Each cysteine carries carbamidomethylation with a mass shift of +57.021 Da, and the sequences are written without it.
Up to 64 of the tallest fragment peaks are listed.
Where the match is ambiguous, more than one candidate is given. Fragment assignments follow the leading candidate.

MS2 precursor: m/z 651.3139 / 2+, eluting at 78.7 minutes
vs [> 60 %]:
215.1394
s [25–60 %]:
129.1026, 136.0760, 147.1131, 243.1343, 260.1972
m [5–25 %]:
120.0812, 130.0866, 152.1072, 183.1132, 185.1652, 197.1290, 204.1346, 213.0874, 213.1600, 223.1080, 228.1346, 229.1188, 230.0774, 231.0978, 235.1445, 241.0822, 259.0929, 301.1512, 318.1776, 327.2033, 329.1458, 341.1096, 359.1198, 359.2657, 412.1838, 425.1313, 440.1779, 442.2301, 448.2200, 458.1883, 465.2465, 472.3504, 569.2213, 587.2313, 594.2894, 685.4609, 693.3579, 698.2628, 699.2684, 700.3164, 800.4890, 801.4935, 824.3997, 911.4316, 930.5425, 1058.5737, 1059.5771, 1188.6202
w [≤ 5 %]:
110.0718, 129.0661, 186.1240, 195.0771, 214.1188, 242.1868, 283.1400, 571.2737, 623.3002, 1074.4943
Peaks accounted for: {"y1": 147.1131, "y2": 204.1346, "y3": 318.1776, "y4": 465.2465, "y5": 594.2894, "y6": 693.3579, "y7": 824.3997, "y8": 911.4316, "y9": 1074.4943, "b2": 129.0661, "b3": 228.1346, "y1-H2O": 129.1026, "y1-NH3": 130.0866, "y2-H2O": 186.1240, "y3-NH3": 301.1512, "y4-NH3": 448.2200, "imm. F": 120.0812, "imm. Y": 136.0760}
Leading candidate: GAVYSMVEFNGK 0.99
PTMs: none; Error: +0.8 ppm; Source protein: DNA damage-binding protein 1 (Ddb1, Q3U1J4); Protein positions: 868-879; Measured neutral mass: 1300.613 Da; Order not shown by the fragments: G1-A2

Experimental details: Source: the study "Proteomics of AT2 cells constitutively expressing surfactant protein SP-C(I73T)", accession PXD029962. Species sampled: Mus musculus. The sample was digested using trypsin. Fragmentation: HCD; instrument: Q Exactive HF.